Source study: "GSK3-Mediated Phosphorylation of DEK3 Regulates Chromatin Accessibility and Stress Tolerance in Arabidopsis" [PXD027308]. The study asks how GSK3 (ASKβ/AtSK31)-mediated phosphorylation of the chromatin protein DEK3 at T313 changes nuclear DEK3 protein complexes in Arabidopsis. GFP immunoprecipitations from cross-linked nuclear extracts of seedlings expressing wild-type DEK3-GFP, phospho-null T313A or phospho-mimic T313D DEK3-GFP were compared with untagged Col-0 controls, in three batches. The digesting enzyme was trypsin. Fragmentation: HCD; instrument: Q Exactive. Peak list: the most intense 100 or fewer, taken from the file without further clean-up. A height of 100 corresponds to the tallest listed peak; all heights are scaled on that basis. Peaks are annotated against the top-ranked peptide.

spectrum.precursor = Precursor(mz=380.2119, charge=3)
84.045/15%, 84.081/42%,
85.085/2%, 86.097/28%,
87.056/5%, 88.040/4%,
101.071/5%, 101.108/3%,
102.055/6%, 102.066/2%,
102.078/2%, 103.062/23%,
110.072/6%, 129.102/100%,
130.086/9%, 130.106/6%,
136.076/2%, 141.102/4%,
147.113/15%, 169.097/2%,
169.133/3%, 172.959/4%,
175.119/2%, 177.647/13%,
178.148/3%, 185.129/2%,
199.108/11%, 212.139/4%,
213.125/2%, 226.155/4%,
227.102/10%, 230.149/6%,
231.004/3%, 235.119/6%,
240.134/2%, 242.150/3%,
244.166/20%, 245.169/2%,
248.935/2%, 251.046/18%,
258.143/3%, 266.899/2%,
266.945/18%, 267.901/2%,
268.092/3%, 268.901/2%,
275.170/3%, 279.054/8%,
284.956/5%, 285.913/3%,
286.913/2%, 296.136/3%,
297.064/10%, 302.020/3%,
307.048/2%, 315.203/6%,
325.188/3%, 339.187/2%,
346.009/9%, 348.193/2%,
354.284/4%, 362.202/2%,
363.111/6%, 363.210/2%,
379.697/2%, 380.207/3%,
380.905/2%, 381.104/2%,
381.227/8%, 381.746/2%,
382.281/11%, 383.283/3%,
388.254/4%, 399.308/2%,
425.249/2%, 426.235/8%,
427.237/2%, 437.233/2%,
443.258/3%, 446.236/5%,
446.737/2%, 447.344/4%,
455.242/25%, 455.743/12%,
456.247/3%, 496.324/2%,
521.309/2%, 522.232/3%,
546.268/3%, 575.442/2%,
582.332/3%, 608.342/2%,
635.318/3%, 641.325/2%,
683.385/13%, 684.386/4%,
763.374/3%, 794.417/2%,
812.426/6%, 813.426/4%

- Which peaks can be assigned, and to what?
  147.113 -> y1, 275.170 -> y2, 388.254 -> y3, 582.332 -> y5, 683.385 -> y6, 812.426 -> y7, 455.242 -> y8 2+, 230.149 -> b2, 129.102 -> y1-H2O, 130.086 -> y1-NH3, 258.143 -> y2-NH3, 794.417 -> y7-H2O, 446.236 -> y8-H2O 2+, 212.139 -> b2-H2O, 213.125 -> b2-NH3, 296.136 -> int(TGH), 456.247 -> int(KPET), 522.232 -> int(PETGH), 635.318 -> int(PETGHL), 84.045 -> immonium E-H2O, 84.081 -> immonium K-NH3, 86.097 -> immonium L/I, 101.071 -> immonium Q, 101.108 -> immonium K, 102.055 -> immonium E, 110.072 -> immonium H, 85.085 -> immonium K-NH3 iso1, 130.106 -> y1-H2O iso1, 446.737 -> y8-H2O 2+ iso1, 455.743 -> y8 2+ iso1, 684.386 -> y6 iso1, 813.426 -> y7 iso1

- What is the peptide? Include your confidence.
  #1 TKPETGHLQK, probability 0.99